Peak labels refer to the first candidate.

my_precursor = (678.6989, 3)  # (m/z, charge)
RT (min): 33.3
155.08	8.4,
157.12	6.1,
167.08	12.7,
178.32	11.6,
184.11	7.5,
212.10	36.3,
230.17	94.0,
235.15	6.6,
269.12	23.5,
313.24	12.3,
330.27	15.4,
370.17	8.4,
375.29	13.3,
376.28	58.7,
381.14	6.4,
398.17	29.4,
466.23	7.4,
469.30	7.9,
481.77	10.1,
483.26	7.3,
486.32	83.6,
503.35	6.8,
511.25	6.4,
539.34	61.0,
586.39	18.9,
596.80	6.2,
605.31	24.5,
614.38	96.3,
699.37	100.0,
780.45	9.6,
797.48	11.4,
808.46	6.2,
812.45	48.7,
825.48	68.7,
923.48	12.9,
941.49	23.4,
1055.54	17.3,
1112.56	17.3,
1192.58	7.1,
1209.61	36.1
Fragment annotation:
y1 +K[TMT6plex]	376.28
y2 +Y	539.34
y3 +C[Carbamidomethyl]	699.37
y4 +L	812.45
y5 +E	941.49
y6 +N	1055.54
y7 +G	1112.56
y8 +P	1209.61
y8++	605.31
b2 +[TMT6plex]-KQ	486.32
b3 +Q	614.38
b5 +PN	825.48
y5-H2O	923.48
y8-NH3	1192.58
y8-NH3++	596.80
b2-NH3	469.30
b2-NH3++	235.15
b5-NH3	808.46
b7-NH3++	481.77
a1	330.27
a3	586.39
a5	797.48
int. PG	155.08
int. PN-CO	184.11
int. PN	212.10
int. NPG	269.12
int. PGNE	398.17
int. PGNEL	511.25
whole tag	230.17
First choice: [TMT6plex]-KQQPNPGNELC[Carbamidomethyl]YK[TMT6plex]
How sure: 70%
Also possible: K[TMT6plex]QQPNPGNELC[Carbamidomethyl]YK[TMT6plex] (30%)
From protein: Tubulin--tyrosine ligase-like protein 12 (TTLL12, Q14166); Position in protein: 88-100; Species: Homo sapiens; Measured neutral mass: 2033.075 Da

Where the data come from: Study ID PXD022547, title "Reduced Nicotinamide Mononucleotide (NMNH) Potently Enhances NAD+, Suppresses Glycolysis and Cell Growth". Source species: Homo sapiens. Protease: trypsin. Run on Orbitrap Fusion Lumos, fragmented with HCD.